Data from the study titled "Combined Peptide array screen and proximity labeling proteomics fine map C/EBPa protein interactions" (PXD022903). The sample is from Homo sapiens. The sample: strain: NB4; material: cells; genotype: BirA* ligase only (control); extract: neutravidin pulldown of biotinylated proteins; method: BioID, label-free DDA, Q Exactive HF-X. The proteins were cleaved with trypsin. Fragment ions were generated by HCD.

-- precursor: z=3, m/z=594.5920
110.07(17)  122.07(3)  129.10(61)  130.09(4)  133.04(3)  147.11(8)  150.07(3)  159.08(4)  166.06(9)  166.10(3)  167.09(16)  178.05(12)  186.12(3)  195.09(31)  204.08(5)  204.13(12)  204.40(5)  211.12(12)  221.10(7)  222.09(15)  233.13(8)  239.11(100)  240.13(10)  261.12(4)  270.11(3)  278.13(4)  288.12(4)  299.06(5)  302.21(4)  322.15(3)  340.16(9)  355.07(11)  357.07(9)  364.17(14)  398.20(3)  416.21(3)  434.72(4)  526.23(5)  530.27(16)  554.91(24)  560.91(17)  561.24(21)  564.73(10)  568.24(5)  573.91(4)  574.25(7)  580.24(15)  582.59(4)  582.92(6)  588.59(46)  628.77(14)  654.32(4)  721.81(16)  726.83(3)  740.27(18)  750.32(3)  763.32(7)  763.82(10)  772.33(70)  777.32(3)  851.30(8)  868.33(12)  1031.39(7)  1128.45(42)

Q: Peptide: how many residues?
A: Its length is 15 residues.

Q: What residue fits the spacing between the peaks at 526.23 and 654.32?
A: Spacing 128.09 -> lysine (K), residue mass 128.09.

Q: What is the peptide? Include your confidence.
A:
1. THTGEKPYQC[+57.0215]SEC[+57.0215]GK	0.99

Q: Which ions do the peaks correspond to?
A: H immonium 110.07 | y(1)-H2O 129.10 | y(1)-NH3 130.09 | C(cam) immonium 133.04 | y(1) 147.11 | internal-TG 159.08 | y(2)-H2O 186.12 | y(2) 204.13 | a(2) 211.12 | b(2)-H2O 221.10 | internal-PY-CO 233.13 | b(2) 239.11 | internal-PY 261.12 | internal-TGE-H2O 270.11 | internal-TGE 288.12 | b(3)-H2O 322.15 | b(3) 340.16 | y(3) 364.17 | internal-TGEK 416.21 | b(5) 526.23 | y(14)^3+ 560.91 | y(14)^3+ 13C 561.24 | y(9)^2+ 564.73 | y(5) 580.24 | p-H2O^3+ 588.59 | y(10)^2+ 628.77 | b(6) 654.32 | y(12)^2+ 721.81 | y(6) 740.27 | y(13)-H2O^2+ 763.32 | y(13)-NH3^2+ 763.82 | y(13)^2+ 772.33 | y(7)-NH3 851.30 | y(7) 868.33 | y(8) 1031.39 | y(9) 1128.45